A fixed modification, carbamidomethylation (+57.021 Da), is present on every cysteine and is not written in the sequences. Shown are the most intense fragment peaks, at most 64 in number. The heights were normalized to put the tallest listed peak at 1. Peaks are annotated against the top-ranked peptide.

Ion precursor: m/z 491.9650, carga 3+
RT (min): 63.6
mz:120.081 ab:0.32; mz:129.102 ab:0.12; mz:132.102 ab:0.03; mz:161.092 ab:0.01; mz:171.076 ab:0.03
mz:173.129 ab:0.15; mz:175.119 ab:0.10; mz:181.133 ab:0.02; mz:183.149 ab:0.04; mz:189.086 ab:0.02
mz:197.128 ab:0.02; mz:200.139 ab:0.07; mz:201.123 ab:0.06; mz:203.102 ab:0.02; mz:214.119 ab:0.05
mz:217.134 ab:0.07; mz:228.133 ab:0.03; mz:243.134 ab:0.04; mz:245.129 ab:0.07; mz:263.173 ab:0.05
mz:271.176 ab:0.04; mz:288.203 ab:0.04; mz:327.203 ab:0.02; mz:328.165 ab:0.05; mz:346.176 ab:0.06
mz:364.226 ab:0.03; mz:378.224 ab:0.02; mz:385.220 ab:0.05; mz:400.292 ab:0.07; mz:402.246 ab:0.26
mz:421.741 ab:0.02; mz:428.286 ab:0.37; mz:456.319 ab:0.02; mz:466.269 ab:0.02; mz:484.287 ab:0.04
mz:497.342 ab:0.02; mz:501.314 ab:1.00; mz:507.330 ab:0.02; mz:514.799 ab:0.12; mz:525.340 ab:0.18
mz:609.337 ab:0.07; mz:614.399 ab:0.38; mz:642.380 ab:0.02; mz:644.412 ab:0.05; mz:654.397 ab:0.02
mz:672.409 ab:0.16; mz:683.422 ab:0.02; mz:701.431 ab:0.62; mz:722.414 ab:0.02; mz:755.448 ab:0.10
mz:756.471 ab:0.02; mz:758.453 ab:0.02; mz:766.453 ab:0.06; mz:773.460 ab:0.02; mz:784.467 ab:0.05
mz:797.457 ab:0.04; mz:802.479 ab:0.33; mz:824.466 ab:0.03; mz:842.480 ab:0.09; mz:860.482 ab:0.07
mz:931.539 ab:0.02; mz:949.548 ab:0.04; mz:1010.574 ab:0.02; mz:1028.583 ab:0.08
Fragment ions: 175.12 = y1, 288.20 = y2, 402.25 = y3, 501.31 = y4, 614.40 = y5, 701.43 = y6, 802.48 = y7, 949.55 = y8, 428.29 = b4, 525.34 = b5, 263.17 = b5^2, 672.41 = b6, 773.46 = b7, 860.48 = b8, 271.18 = y2-17, 385.22 = y3-17, 484.29 = y4-17, 683.42 = y6-18, 784.47 = y7-18, 931.54 = y8-18, 466.27 = y8-18^2, 1028.58 = y9-18, 514.80 = y9-18^2, 507.33 = b5-18, 654.40 = b6-18, 755.45 = b7-18, 378.22 = b7-18^2, 842.48 = b8-18, 421.74 = b8-18^2, 400.29 = a4, 497.34 = a5, 644.41 = a6, 161.09 = internal-TS-28, 171.08 = internal-TS-18, 173.13 = internal-SI-28, 189.09 = internal-TS, 200.14 = internal-NI-28, 201.12 = internal-SI, 214.12 = internal-VN, 217.13 = internal-PF-28, 228.13 = internal-NI, 245.13 = internal-PF, 327.20 = internal-IVN, 328.17 = internal-PFT-18, 346.18 = internal-PFT, 120.08 = F immonium
Sequence: KVSIPFTSIVNIR
Assignment confidence: confident, 99%
Explained intensity: 90%; Bonds covered: 9 of 12; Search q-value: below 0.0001; From protein: Carboxymethylenebutenolidase (SMACR_07279, A0A8S8ZN25); Residues: 373-385; Organism: Sordaria macrospora; Precursor neutral mass: 1472.873 Da; Residues the ladder does not order: K1-I4

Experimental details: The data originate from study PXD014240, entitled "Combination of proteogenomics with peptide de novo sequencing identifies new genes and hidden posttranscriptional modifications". Sample: Sordaria macrospora. Sample details: strain: R19027 (wild type); genotype: wild type; genome: PRJNA391581; material: mycelium; time: 7 days; medium: BMM liquid medium; method: trypsin digestion, pH 8. Proteins were proteolysed with trypsin.